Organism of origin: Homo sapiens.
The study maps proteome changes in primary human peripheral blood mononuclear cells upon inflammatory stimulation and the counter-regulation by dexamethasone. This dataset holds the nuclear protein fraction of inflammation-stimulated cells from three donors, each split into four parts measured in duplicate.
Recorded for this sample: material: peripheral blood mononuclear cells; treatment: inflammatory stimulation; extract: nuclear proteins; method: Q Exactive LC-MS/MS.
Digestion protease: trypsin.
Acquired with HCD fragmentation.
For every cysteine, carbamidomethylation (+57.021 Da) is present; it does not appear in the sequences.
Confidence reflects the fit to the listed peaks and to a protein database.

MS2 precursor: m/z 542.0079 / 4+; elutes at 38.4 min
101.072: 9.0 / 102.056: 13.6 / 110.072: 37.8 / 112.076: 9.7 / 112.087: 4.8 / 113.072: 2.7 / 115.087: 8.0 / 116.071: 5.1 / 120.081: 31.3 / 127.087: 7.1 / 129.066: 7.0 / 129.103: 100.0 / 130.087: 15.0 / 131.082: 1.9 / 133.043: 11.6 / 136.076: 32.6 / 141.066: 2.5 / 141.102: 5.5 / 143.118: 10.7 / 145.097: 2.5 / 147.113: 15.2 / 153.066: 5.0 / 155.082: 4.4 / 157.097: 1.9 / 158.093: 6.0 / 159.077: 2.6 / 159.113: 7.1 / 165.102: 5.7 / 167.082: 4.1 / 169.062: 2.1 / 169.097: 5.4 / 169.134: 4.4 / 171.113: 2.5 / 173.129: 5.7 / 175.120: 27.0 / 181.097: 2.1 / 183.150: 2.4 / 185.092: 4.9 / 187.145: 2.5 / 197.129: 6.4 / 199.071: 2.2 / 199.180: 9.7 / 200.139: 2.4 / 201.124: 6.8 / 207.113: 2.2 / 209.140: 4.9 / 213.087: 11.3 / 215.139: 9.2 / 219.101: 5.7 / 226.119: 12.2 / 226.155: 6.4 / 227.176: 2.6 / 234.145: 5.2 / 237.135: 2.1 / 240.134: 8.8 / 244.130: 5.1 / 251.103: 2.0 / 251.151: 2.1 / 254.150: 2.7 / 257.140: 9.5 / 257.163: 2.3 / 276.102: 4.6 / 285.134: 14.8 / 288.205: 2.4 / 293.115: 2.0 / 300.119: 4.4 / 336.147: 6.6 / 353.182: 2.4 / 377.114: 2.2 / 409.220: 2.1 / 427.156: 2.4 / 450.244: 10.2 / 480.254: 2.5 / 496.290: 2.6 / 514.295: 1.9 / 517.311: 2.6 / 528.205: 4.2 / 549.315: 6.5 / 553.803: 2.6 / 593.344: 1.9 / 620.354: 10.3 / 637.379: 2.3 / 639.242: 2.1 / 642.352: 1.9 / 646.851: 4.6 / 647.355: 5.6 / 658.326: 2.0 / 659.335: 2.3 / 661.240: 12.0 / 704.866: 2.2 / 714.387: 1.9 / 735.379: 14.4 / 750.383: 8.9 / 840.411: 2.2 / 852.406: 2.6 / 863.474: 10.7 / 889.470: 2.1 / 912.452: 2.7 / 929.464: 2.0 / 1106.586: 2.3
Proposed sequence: HFCTN(deam)PDSVDKKDAVFQR
P(correct): 98%
Close rivals: none in contention
Elemental formula: C93H141N27O31S
Monoisotopic mass: 2164.0008 Da
Explained intensity: 34%
Protein's organism: Homo sapiens
Observed mass: 2164.002 Da
Order not fixed by the main ion series: H1-F2, C3-N5, P6-D7, S8-V9, F16-Q17
Ion assignments:
ion	m/z
imm(H)	110.072
imm(F)	120.081
y1	175.120
b2	285.134
y6	735.379
b5	661.240
imm(C(cam))	133.043
y7	863.474
y5	620.354
y3	450.244
a2	257.140
imm(Q)	101.072
y4	549.315
y1-NH3	158.093
y11++ iso1	647.355
imm(R-NH3)	112.087
y11++	646.851
PDS internal	300.119
b4-H2O	528.205
y15-NH3++	852.406
y8++	496.290
y9++	553.803
b3-H2O	427.156
y9	1106.586
CTN(deam) internal	377.114